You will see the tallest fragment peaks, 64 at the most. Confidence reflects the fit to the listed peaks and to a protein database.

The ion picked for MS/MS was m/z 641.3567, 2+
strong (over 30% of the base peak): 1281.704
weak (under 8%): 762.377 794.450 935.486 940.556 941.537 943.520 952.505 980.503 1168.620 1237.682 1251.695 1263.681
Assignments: y8+ (794.450), y9+ (941.537), b9+ (952.505), b9-NH3+ (935.486), p+ (1281.704)
Peptide call: SPRFPGGPRPTL
ID confidence: high, 90%
Modified residues: none
Elemental formula: C58H92N18O15
Monoisotopic mass: 1280.6990 Da
Intensity explained: 84%
Bonds covered: 3 of 11
Precursor neutral mass: 1280.699 Da

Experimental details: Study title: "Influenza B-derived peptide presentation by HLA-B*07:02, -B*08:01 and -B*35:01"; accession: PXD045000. The analysed material came from Homo sapiens. Recorded for this sample: strain: C1R.B*07:02; material: B-lymphoblastoid cells; genotype: transfected with HLA-B*07:02; treatment: uninfected; extract: HLA class I peptides immunopurified with W6/32 antibody; fraction: pool 6. Peptides analyzed as is, no protease digest. The experiment used Q Exactive as its mass spectrometer.